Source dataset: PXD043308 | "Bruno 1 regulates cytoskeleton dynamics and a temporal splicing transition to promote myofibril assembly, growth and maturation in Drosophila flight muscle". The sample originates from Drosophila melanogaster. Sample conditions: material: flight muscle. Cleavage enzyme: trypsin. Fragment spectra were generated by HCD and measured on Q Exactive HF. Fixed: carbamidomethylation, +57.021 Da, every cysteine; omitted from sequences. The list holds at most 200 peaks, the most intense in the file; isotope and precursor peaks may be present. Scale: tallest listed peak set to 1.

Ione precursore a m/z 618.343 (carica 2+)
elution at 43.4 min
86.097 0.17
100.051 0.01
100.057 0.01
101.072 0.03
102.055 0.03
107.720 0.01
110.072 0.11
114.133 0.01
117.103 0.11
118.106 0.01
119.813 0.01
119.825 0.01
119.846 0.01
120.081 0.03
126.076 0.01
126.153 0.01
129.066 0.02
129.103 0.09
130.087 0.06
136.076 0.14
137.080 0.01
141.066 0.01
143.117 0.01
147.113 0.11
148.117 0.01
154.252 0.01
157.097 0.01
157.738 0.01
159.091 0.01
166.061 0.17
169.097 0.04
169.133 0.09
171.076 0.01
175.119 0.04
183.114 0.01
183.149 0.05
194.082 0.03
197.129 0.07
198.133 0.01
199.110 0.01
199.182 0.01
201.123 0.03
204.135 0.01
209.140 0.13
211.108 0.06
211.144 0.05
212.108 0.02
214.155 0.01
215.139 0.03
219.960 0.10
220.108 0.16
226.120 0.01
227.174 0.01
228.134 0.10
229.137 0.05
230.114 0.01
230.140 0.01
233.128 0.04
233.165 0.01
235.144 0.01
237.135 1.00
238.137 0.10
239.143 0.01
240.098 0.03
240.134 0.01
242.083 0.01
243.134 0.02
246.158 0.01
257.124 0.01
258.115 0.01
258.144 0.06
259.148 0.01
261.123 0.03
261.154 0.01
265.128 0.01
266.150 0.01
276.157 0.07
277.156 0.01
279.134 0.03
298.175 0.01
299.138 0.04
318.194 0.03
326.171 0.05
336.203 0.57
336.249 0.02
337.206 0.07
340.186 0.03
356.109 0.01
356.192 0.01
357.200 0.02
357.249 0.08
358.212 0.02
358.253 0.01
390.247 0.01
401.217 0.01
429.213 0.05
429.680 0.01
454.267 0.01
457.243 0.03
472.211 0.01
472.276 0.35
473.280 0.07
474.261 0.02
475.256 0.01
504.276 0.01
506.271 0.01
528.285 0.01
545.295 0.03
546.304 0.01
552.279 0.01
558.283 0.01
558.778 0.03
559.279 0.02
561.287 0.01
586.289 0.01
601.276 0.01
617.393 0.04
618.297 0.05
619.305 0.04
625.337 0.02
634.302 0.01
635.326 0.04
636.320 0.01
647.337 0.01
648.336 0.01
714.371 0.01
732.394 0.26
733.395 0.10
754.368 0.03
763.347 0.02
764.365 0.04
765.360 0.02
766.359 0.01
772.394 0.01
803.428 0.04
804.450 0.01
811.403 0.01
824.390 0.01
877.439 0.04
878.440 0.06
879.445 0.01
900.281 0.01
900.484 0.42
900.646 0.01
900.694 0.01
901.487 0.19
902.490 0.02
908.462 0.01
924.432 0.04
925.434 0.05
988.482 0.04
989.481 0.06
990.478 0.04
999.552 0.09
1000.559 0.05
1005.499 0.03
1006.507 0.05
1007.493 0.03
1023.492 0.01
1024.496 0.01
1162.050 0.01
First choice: VHVPAPYPVEK (high)
Modified residues: none | Elemental formula: C59H90N14O15 | Theoretical neutral mass: 1234.6710 Da | Intensity explained: 61% | Source protein: RH73259p (Vajk1, Q9V3G8) | Protein's organism: Drosophila melanogaster | Precursor neutral mass: 1234.671 Da
Interpreted peaks: 102.055 E immonium, 110.072 H immonium, 129.103 y1-H2O, 130.087 y1-NH3, 136.076 Y immonium, 137.080 Y immonium M+1, 147.113 y1, 148.117 y1 M+1, 169.097 int PA, 169.133 int VP-CO, 197.129 int VP, 198.133 int VP M+1, 209.140 a2, 233.128 int PY-CO, 237.135 b2, 238.137 b2 M+1, 239.143 b2 M+2, 258.144 y2-H2O, 259.148 y2-H2O M+1, 261.123 int PY, 266.150 int PAP, 276.157 y2, 318.194 b3-H2O, 326.171 int PVE, 336.203 b3, 337.206 b3 M+1, 429.213 int PAPY, 454.267 y4-H2O, 457.243 int PYPV, 472.276 y4, 473.280 y4 M+1, 545.295 b10 2+, 586.289 int PYPVE, 625.337 int PAPYPV, 732.394 y6, 733.395 y6 M+1, 803.428 y7, 900.484 y8, 901.487 y8 M+1, 902.490 y8 M+2, 999.552 y9, 1000.559 y9 M+1